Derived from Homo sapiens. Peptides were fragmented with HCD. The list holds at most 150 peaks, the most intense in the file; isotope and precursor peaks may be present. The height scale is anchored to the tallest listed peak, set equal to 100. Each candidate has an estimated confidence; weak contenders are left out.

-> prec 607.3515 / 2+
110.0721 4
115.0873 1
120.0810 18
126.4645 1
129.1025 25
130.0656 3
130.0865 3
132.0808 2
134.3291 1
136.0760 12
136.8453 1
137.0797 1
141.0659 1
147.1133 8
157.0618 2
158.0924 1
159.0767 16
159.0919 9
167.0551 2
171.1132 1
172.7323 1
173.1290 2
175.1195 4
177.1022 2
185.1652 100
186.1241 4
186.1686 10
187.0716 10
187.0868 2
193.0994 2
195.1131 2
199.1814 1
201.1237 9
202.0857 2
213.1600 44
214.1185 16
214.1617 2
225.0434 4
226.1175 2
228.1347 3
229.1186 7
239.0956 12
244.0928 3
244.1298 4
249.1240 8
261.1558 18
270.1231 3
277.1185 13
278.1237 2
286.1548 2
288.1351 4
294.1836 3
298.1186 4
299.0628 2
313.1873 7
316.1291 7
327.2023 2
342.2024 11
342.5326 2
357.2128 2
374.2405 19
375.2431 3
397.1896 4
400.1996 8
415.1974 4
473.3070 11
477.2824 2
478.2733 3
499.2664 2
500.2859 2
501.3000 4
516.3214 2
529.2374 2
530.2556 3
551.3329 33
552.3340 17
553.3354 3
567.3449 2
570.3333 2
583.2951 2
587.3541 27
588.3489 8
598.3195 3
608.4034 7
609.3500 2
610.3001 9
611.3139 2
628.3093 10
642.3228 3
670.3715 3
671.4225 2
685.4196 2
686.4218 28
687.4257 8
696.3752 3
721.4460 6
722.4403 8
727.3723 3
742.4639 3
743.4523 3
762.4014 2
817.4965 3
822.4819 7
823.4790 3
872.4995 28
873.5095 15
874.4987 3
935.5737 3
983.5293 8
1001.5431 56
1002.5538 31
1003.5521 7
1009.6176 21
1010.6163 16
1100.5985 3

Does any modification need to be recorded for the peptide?
No.

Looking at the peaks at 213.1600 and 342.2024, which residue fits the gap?
The match is glutamate (E): gap 129.0424, residue mass 129.0426.

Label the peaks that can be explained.
147.1133	y1
261.1558	y2
374.2405	y3
473.3070	y4
587.3541	y5
294.1836	y5^2
686.4218	y6
872.4995	y7
1001.5431	y8
213.1600	b2
342.2024	b3
129.1025	y1-H2O
130.0865	y1-NH3
244.1298	y2-NH3
357.2128	y3-NH3
983.5293	y8-H2O
185.1652	a2
186.1241	internal VN-CO
201.1237	internal VE-CO
214.1185	internal VN
228.1347	internal LN
229.1186	internal VE
286.1548	internal WV
288.1351	internal EW-CO
298.1186	internal EW-H2O
313.1873	internal VNV
316.1291	internal EW
327.2023	internal NVL
397.1896	internal VEW-H2O
400.1996	internal WVN
415.1974	internal VEW
499.2664	internal WVNV
529.2374	internal EWVN
159.0919	Imm-W
186.1686	a2+i
214.1617	b2+i
375.2431	y3+i
687.4257	y6+i
873.5095	y7+i
1002.5538	y8+i
1003.5521	y8+2i

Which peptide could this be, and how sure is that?
LVEWVNVLNK 0.99